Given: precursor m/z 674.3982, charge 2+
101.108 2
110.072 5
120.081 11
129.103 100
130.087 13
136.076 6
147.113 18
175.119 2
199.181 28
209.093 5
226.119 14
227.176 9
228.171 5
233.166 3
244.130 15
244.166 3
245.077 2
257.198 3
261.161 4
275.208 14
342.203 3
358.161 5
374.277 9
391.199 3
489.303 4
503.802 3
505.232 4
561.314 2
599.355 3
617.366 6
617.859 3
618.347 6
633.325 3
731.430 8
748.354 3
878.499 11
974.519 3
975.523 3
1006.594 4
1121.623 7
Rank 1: LLDKFLEDVKK - 99%
Molecular formula: C63H106N14O18
Backbone bonds with an ion: 10 of 10
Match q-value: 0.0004
Neutral mass: 1346.782 Da
Marked peaks:
imm(K)	101.108
imm(F)	120.081
y1-H2O	129.103
y1-NH3	130.087
y1	147.113
a2	199.181
b2	227.176
int. VK	228.171
int. FL-CO	233.166
int. DK	244.130
int. ED	245.077
y2-H2O	257.198
int. FL	261.161
y2	275.208
b3	342.203
int. LED	358.161
y3	374.277
int. DKF	391.199
y4	489.303
y8²⁺	503.802
int. FLED	505.232
y9²⁺	561.314
b5-H2O	599.355
b5	617.366
y10²⁺	617.859
y5	618.347
y6	731.430
y7	878.499
b8	974.519
b8+i	975.523
y8	1006.594
y9	1121.623

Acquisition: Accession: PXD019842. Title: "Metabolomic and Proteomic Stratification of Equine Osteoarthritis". Species sampled: Equus caballus. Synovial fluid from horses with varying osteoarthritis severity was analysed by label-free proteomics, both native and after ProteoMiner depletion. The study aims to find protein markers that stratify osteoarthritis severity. Experimental condition: material: synovial fluid; extract: native (no depletion). The digesting enzyme was trypsin. Source instrument: Q Exactive.